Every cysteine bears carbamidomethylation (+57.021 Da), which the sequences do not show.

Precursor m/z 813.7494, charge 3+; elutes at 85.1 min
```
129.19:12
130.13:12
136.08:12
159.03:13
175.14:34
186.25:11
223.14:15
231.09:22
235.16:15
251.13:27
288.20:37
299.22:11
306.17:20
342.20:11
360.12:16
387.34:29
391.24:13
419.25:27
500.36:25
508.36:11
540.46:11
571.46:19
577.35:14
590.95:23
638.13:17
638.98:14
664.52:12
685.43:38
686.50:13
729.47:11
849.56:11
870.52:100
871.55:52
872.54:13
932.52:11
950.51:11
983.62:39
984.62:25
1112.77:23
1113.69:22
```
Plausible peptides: {"APHLPFDATM(ox)TEELGQNALVIR": 0.99}
Modifications: oxidation on M10; Error: -0.0 ppm; Matched intensity: 66%; Bonds covered: 13 of 21; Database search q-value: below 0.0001; Source protein: Glucose-6-phosphate 1-dehydrogenase (zwf, I7G198); Location: 384-405; Measured neutral mass: 2438.226 Da; Order not shown by the fragments: A1-H3, P5-A8, M10-E12, G15-Q16
Explained peaks:
```
129.19:12 = none
130.13:12 = none
136.08:12 = none
159.03:13 = none
175.14:34 = y1
186.25:11 = none
223.14:15 = none
231.09:22 = none
235.16:15 = none
251.13:27 = none
288.20:37 = y2
299.22:11 = none
306.17:20 = b3
342.20:11 = none
360.12:16 = none
387.34:29 = y3
391.24:13 = a4
419.25:27 = b4
500.36:25 = y4
508.36:11 = none
540.46:11 = none
571.46:19 = y5
577.35:14 = none
590.95:23 = b11-H2O++
638.13:17 = none
638.98:14 = none
664.52:12 = b12++
685.43:38 = y6
686.50:13 = y6 isotope
729.47:11 = none
849.56:11 = b8
870.52:100 = y8
871.55:52 = y8 isotope
872.54:13 = none
932.52:11 = b9-H2O
950.51:11 = b9
983.62:39 = y9
984.62:25 = y9 isotope
1112.77:23 = y10
1113.69:22 = none
```

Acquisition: Sample: Mycolicibacterium smegmatis. Sample conditions: material: whole cells; medium: Middlebrook 7H9; time: mid-exponential phase (OD600 0.8); genotype: wild type. Cleaved with trypsin. The mass spectrometer was Orbitrap Fusion. Fragments were measured at unit resolution, so match them within 0.5 m/z.